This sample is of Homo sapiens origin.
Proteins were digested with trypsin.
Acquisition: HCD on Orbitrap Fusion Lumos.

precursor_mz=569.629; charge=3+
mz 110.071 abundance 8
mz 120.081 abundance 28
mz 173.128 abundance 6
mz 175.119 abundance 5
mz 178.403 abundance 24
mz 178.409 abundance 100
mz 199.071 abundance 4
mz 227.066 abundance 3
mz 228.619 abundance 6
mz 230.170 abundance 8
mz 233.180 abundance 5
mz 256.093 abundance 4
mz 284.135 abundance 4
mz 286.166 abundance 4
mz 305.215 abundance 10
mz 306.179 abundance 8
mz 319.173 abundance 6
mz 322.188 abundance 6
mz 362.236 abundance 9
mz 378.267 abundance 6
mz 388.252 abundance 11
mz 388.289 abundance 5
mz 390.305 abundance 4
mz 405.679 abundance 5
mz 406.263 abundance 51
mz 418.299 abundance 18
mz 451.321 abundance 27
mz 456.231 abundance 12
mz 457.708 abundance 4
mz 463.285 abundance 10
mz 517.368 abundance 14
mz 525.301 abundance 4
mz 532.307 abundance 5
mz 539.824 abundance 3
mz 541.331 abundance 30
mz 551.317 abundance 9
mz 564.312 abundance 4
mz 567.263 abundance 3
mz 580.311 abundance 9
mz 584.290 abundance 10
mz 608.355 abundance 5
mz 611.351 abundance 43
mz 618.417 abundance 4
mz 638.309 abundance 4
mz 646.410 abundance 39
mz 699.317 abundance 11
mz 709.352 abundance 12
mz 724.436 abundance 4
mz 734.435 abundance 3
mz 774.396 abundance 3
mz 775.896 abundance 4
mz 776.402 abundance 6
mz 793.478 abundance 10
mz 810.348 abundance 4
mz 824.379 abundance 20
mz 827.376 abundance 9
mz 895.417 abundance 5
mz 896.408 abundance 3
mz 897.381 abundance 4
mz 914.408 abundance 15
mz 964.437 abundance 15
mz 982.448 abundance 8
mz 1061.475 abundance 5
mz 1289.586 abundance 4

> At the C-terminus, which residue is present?
R (arginine).

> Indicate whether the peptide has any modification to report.
Yes, modified as follows: a TMTpro tag on the N-terminus.

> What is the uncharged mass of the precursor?
A neutral mass of 1705.865 Da follows from (m/z − 1.00728) × 3.

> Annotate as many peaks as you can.
110.071 -> immonium H | 120.081 -> immonium F | 175.119 -> y1 | 228.619 -> y4^2+ | 284.135 -> y5-NH3^2+ | 305.215 -> cleaved tag | 319.173 -> y3 | 390.305 -> a1 | 405.679 -> y7-NH3^2+ | 418.299 -> b1 | 456.231 -> y4 | 457.708 -> y8^2+ | 517.368 -> b2 | 567.263 -> y5-NH3 | 584.290 -> y5 | 618.417 -> a3 | 646.410 -> b3 | 699.317 -> y6 | 793.478 -> b4 | 810.348 -> y7-NH3 | 827.376 -> y7 | 897.381 -> y8-NH3 | 914.408 -> y8 | 1061.475 -> y9 | 1289.586 -> y11

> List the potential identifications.
(tmtpro)-IVEFSQDQHGSR 99%

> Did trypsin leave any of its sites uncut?
No missed sites.